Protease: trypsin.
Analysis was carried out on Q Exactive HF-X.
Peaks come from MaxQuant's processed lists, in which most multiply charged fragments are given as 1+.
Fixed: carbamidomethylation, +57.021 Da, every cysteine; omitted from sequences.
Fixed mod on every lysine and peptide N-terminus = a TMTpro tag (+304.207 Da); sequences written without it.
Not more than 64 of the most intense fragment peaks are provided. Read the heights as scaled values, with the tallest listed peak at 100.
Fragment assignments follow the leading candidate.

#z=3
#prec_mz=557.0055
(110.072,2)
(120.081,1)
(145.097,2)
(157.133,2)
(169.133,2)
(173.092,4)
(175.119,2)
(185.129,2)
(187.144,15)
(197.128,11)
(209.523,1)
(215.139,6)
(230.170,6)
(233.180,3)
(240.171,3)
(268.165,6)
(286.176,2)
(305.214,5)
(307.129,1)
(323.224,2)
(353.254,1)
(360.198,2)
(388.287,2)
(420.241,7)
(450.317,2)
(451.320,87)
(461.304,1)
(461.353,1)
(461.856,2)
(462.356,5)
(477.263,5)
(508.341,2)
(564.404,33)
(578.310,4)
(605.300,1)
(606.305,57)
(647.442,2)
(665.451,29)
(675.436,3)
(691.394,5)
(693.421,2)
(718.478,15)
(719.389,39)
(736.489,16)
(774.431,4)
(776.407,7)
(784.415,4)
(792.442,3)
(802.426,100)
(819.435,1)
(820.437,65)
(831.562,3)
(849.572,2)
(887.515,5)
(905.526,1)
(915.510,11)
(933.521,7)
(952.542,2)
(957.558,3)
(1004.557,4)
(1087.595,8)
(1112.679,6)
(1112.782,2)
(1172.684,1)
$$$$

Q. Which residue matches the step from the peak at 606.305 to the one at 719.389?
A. A difference of 113.084 is observed; it matches leucine or isoleucine (L/I), residue mass 113.084.

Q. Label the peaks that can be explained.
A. 802.426 b5-H2O, 451.320 y1, 820.437 b5, 606.305 b3, 719.389 b4, 564.404 y2, 665.451 y3, 736.489 y4, 187.144 internal-LT-CO, 718.478 y4-H2O, 915.510 b6-H2O, 197.128 internal-LT-H2O, 1087.595 b8-H2O, 933.521 b6, 420.241 b1, 268.165 internal-TLA-H2O, 215.139 internal-LT, 305.214 tag ion, 477.263 b2, 691.394 a4, 578.310 a3, 1004.557 b7, 173.092 internal-AT, 792.442 a5, 831.562 y5-H2O, 647.442 y3-H2O, 849.572 y5, 185.129 internal-LA, 157.133 internal-LA-CO, 286.176 internal-TLA, 145.097 internal-AT-CO, 905.526 a6

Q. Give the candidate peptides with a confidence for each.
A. DGELTLATIK, confident

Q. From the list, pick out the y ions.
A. y1, y2, y3, y4 and y5.